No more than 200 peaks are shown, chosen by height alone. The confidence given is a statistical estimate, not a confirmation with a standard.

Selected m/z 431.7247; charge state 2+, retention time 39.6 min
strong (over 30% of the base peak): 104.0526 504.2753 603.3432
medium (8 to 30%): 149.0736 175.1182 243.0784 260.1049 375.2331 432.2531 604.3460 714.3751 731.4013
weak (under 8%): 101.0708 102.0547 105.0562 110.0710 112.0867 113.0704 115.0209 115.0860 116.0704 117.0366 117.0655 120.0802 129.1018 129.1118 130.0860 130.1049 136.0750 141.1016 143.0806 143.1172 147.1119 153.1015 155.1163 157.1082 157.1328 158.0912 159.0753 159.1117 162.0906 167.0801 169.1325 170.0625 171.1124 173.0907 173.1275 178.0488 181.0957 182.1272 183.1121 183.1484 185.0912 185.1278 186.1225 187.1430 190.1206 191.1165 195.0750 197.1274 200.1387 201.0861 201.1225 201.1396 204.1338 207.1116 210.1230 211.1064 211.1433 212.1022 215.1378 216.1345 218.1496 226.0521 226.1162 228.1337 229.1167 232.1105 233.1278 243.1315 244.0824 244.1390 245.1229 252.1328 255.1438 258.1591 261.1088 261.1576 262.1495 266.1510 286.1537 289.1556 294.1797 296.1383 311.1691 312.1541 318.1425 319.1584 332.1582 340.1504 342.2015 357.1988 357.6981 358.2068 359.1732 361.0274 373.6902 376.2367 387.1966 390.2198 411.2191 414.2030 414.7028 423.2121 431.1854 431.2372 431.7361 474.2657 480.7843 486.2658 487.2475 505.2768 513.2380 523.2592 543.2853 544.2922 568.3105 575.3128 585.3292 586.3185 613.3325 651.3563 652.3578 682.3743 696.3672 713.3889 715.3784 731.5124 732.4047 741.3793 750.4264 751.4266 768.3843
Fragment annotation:
mz,ion
175.1182,y1 +R
262.1495,y2 +S
375.2331,y3 +L
504.2753,y4 +E
603.3432,y5 +V
731.4013,y6 +Q
260.1049,b2 +MQ
359.1732,b3 +V
157.1082,y1-H2O
158.0912,y1-NH3
244.1390,y2-H2O
245.1229,y2-NH3
358.2068,y3-NH3
486.2658,y4-H2O
487.2475,y4-NH3
585.3292,y5-H2O
586.3185,y5-NH3
713.3889,y6-H2O
714.3751,y6-NH3
357.1988,y6-H2O++
243.0784,b2-NH3
232.1105,a2
423.2121,p-NH3++
173.1275,int. LS-CO
183.1121,int. LS-H2O
200.1387,int. QV-CO
201.1225,int. LS
211.1064,int. VE-H2O
215.1378,int. EL-CO
228.1337,int. QV
229.1167,int. VE
243.1315,int. EL
342.2015,int. VEL
101.0708,imm. Q
102.0547,imm. E
104.0526,imm. M
112.0867,imm. R-NH3
129.1118,imm. R
105.0562,imm. M isotope
201.1396,int. QV-CO isotope
244.0824,b2-NH3 isotope
261.1088,b2 isotope
357.6981,y6-H2O++ isotope
376.2367,y3 isotope
505.2768,y4 isotope
604.3460,y5 isotope
715.3784,y6-NH3 isotope
732.4047,y6 isotope
Putative IDs: {"MQVELSR": "99%"}
PTMs: none
Precursor error: -3.5 ppm
Intensity explained: 73%
Bond coverage: 6 of 6
Source protein: MarR family transcriptional regulator (ERS013200_00824, A0A655XTW5)
Protein's organism: Vibrio cholerae
Order not fixed by the main ion series: none

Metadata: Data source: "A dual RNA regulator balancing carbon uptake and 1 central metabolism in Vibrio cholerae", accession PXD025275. Species sampled: Vibrio cholerae O1 biovar El Tor str. N16961. Enzymatic digestion was performed using trypsin. Mass spectrometer: Q Exactive Plus. Fragmentation method: HCD.